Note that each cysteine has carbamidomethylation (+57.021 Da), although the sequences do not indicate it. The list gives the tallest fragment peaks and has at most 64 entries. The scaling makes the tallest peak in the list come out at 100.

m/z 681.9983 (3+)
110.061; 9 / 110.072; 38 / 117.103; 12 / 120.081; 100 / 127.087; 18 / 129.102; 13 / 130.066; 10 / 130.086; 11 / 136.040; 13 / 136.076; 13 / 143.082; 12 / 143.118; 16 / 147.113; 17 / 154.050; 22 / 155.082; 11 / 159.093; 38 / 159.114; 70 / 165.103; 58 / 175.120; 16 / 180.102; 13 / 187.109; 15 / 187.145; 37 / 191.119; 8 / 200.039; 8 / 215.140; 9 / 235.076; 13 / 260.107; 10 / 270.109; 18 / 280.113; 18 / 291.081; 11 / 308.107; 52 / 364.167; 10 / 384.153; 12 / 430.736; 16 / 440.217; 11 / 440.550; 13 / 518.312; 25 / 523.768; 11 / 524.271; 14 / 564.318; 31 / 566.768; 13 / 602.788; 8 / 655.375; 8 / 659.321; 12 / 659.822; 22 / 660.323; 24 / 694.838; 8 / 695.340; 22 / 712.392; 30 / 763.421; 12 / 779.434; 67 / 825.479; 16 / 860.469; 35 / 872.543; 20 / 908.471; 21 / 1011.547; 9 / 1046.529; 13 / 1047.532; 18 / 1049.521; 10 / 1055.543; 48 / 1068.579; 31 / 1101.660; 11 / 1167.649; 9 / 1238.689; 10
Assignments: [(175.120, "y1"), (518.312, "y4"), (655.375, "y5"), (712.392, "y6"), (825.479, "y7"), (1068.579, "y9"), (1167.649, "y10"), (1238.689, "y11"), (235.076, "b2"), (110.072, "H immonium"), (120.081, "F immonium"), (159.093, "W immonium")]
Proposed peptides:
#1 SM(+15.99)DNGDGIAVGWLGHPVFR [very high, 99%]
Modifications: oxidation on M2
Calculated mass: 2042.9632 Da
Error: +4.8 ppm
Protein: Photosystem II CP47 reaction center protein (psbB, P56777)
Location: 329-347
Organism: Arabidopsis thaliana
Neutral mass: 2042.973 Da
Order not fixed by the main ion series: S1-M2, D3-I8, G11-W12, P16-F18

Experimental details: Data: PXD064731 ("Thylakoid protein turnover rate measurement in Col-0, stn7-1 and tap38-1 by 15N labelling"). The sample was sourced from Arabidopsis thaliana. Conditions of this sample: strain: Col-0; genotype: wild type; treatment: 15N metabolic labelling. Proteolysis was carried out with trypsin. Acquisition details: instrument Orbitrap Exploris 240, fragmentation HCD.